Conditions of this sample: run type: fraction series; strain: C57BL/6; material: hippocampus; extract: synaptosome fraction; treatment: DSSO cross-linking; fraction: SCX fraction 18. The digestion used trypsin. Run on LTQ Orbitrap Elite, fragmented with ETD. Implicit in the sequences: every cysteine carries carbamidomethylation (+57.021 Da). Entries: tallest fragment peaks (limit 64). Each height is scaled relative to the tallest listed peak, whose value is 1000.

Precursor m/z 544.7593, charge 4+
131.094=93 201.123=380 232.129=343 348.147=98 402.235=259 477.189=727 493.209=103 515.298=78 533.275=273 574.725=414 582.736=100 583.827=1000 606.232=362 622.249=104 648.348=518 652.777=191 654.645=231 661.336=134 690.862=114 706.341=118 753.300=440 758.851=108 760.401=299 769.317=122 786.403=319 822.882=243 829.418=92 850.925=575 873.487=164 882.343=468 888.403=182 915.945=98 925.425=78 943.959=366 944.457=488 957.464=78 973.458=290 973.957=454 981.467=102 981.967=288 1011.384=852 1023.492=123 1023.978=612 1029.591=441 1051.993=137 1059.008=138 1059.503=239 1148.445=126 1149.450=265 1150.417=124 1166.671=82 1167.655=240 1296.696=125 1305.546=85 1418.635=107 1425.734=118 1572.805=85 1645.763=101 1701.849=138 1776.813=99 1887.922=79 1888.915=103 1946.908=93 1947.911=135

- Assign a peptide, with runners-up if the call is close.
  DVLGMQVLRHEEFEEGCK (high, 99%)

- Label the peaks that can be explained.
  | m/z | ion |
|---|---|
| 131.09 | z(1) |
| 232.13 | c(2) |
| 348.15 | z(3) |
| 402.24 | c(4) |
| 477.19 | z(4) |
| 493.21 | y(4) |
| 515.30 | c(9)^2 |
| 533.28 | c(5) |
| 574.73 | z(9)^2 |
| 583.83 | c(10)^2 |
| 606.23 | z(5) |
| 622.25 | y(5) |
| 648.35 | c(11)^2 |
| 652.78 | z(10)^2 |
| 661.34 | c(6) |
| 753.30 | z(6) |
| 758.85 | z(12)^2 |
| 760.40 | c(7) |
| 769.32 | y(6) |
| 786.40 | c(13)^2 |
| 822.88 | z(13)^2 |
| 850.93 | c(14)^2 |
| 873.49 | c(8) |
| 882.34 | z(7) |
| 888.40 | z(14)^2 |
| 943.96 | c(16)^2 |
| 944.46 | c(16)^2 13C |
| 973.46 | z(16)^2 |
| 973.96 | z(16)^2 13C |
| 1011.38 | z(8) |
| 1023.98 | c(17)^2 |
| 1029.59 | c(9) |
| 1148.45 | z(9) |
| 1149.45 | z(9)+H |
| 1305.55 | z(10)+H |
| 1418.64 | z(11)+H |
| 1645.76 | z(13)+H |
| 1776.81 | z(14)+H |
| 1946.91 | z(16)+H |
| 1947.91 | z(16)+H 13C |

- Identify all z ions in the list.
  z1, z3, z4, z5, z6, z7, z8, z9, z10, z12, z13, z14 and z16.

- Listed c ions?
  c2, c4, c5, c6, c7, c8, c9, c10, c11, c13, c14, c16 and c17.

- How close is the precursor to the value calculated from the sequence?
  The theoretical value, m/z 544.7595, yields a relative error of -0.4 ppm.

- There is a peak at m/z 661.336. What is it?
  Ion c(6) is the peak at m/z 661.336: the first 6 residues (DVLGMQ), charge 1+.